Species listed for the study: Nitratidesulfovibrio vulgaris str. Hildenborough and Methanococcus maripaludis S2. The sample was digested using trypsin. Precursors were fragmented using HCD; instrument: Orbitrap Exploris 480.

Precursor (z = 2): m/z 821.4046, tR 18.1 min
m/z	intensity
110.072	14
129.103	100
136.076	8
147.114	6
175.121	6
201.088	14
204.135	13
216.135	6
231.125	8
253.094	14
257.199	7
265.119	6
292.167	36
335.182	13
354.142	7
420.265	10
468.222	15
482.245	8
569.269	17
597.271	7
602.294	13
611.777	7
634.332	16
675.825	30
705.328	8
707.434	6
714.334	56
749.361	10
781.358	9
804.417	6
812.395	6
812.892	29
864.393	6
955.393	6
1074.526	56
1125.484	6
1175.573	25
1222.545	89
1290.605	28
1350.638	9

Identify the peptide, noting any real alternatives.
YKKPGLNEDDFMGK (0.99)

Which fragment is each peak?
129.10: y1-18 | 136.08: immonium Y | 147.11: y1 | 204.14: y2 | 257.20: int KK | 292.17: b2 | 420.27: b3 | 482.25: y4 | 597.27: y5 | 611.78: y11^2+ | 675.83: y12^2+ | 812.40: precursor-18^2+ | 812.89: precursor-17^2+ | 955.39: y8 | 1125.48: y10 | 1222.55: y11 | 1290.61: b11-17 | 1350.64: y12

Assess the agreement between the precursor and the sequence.
The calculated value is m/z 821.4007, and the resulting error is +4.8 ppm.

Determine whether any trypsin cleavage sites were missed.
Total missed: 1 (after K2).